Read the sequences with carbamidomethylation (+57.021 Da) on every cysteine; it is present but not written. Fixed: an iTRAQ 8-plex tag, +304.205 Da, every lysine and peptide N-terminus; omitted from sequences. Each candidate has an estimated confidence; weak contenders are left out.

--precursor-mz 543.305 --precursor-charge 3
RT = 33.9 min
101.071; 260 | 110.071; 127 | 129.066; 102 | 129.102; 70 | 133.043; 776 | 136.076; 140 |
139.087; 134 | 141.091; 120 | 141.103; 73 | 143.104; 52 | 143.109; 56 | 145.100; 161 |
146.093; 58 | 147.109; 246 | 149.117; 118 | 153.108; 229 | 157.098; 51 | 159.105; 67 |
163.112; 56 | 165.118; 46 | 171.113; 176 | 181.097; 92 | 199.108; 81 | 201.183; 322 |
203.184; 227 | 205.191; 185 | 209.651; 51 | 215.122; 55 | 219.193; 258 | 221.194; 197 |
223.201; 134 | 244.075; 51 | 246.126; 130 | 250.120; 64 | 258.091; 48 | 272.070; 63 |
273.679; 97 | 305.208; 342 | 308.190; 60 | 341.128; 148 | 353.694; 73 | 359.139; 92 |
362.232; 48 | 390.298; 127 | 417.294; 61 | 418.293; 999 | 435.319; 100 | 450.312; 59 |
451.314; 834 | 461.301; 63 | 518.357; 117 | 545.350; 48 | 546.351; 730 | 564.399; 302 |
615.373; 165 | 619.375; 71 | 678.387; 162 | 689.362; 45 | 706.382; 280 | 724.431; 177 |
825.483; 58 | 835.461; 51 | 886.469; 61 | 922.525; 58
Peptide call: LQCPTCIK
Estimated confidence: 0.99
PTMs: only the fixed ones | Formula: C56[13C]14H122N18[15N]2O19S2 | Monoisotopic mass: 1626.9047 Da | Residues whose order the peaks leave open: none
Fragment ions: b(1) = 418.293, y(1) = 451.314, imm. C(cam) = 133.043, b(2) = 546.351, cleaved tag = 305.208, y(2) = 564.399, b(3) = 706.382, imm. Q = 101.071, y(3) = 724.431, a(3) = 678.387, int CPT-H2O = 341.128, a(1) = 390.298, a(2) = 518.357, int CPT = 359.139, b(5)-H2O = 886.469, y(4) = 825.483, y(5) = 922.525, b(3)-NH3 = 689.362

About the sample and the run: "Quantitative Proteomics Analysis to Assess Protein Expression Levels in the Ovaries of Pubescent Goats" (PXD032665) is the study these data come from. The sample was obtained from Capra hircus. Conditions of this sample: strain: Anhui white goat; material: ovary; itraq mix: prepubertal and pubertal ovaries. Digestion was done with trypsin. For these measurements the instrument was Q Exactive HF.